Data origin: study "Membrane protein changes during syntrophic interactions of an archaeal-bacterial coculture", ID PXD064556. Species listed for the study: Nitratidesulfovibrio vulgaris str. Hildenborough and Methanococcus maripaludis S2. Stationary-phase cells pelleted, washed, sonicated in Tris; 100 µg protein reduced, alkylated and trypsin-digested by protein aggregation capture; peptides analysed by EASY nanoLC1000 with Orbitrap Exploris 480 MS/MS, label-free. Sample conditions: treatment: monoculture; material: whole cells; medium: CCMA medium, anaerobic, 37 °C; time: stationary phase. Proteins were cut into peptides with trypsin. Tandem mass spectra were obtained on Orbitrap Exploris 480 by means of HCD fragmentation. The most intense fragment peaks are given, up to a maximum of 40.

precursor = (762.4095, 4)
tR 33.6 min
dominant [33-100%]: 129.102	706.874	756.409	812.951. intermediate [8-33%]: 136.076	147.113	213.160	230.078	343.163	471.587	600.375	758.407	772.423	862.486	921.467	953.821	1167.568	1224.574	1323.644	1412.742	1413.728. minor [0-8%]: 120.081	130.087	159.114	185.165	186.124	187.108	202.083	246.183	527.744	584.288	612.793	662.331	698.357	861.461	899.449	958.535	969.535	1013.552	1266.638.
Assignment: GKVSESGIYTSDVVLVPLEDGDRAEALVK, good
Elemental formula: C133H220N34O47 | Calculated monoisotopic mass: 3045.5870 Da | Mass error: +7.2 ppm | Backbone bonds with an ion: 12 of 28 | From protein: 4-phosphopantoate--beta-alanine ligase (MMP1306, Q6LXP3) | Neutral mass: 3045.609 Da
Ion assignments: 129.102 -> y1-H2O | 130.087 -> y1-NH3 | 136.076 -> immonium Y | 147.113 -> y1 | 159.114 -> int VS-CO | 185.165 -> int VL-CO | 186.124 -> b2 | 187.108 -> int VS | 213.160 -> int VL | 246.183 -> y2 | 471.587 -> y13^3 | 612.793 -> b12^2 | 662.331 -> b13^2 | 698.357 -> y13-NH3^2 | 706.874 -> y13^2 | 756.409 -> y14^2 | 758.407 -> b8 | 812.951 -> y15^2 | 862.486 -> y16^2 | 921.467 -> b9 | 958.535 -> y9 | 969.535 -> y18^2 | 1224.574 -> b12 | 1323.644 -> b13 | 1412.742 -> y13